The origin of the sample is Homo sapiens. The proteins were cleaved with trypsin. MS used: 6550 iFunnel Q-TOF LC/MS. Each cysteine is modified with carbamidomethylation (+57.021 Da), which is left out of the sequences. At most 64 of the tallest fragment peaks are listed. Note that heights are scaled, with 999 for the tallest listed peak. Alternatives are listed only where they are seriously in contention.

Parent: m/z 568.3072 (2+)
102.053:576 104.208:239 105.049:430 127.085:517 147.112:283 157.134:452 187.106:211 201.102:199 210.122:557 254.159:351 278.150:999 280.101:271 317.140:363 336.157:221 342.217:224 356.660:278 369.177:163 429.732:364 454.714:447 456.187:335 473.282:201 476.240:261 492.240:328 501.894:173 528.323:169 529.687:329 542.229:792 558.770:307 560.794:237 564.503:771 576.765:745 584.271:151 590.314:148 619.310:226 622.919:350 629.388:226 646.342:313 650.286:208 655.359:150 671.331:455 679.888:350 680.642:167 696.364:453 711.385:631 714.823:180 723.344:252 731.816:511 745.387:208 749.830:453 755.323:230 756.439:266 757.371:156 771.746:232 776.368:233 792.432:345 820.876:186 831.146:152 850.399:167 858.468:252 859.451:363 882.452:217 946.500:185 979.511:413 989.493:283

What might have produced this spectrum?
RPFGPVGFMK, probability 0.95

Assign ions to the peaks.
147.11 = y1; 254.16 = b2; 278.15 = y2; 429.73 = b8++; 711.39 = b7; 858.47 = b8; 882.45 = y8; 979.51 = y9; 989.49 = b9

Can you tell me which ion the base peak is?
The ion observed at m/z 278.150 is y2. It represents the last 2 residues (MK), charge 1+.